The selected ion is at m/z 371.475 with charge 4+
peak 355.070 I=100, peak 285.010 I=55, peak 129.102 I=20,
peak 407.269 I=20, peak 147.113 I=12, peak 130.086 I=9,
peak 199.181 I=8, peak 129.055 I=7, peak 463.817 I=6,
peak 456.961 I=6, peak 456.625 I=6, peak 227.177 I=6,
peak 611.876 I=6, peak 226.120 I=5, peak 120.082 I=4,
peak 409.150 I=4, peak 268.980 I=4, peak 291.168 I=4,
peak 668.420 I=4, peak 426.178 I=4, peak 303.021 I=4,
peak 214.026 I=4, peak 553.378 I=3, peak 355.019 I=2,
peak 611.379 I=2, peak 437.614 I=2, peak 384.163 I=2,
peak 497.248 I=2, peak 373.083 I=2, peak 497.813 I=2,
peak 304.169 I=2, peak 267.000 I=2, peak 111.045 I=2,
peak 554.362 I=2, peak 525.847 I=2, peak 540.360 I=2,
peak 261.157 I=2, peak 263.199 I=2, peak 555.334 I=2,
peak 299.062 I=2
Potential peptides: {"DGDRLIGRILLNK": "98%"}
PTMs: none
Monoisotopic mass: 1481.8678 Da
Explained intensity: 28%
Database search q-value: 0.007
Protein: Regulating synaptic membrane exocytosis protein 2 (Rims2, Q9EQZ7)
Location: 661-673
Species: Mus musculus
Observed mass: 1481.871 Da
Order not fixed by the main ion series: D3-L5, G7-L10
Marked peaks:
129.10: y1-H2O
407.27: y7^2
147.11: y1
130.09: y1-NH3
463.82: y8^2
456.96: y12^3 13C
456.63: y12^3
611.88: b11^2
426.18: b4-H2O
437.61: y11^3
261.16: y2
555.33: b10^2

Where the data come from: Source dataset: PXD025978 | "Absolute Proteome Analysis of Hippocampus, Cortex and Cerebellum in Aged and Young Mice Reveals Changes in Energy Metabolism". Sample: Mus musculus. The digesting enzyme was trypsin. Spectra were acquired by HCD fragmentation; the instrument was Q Exactive HF.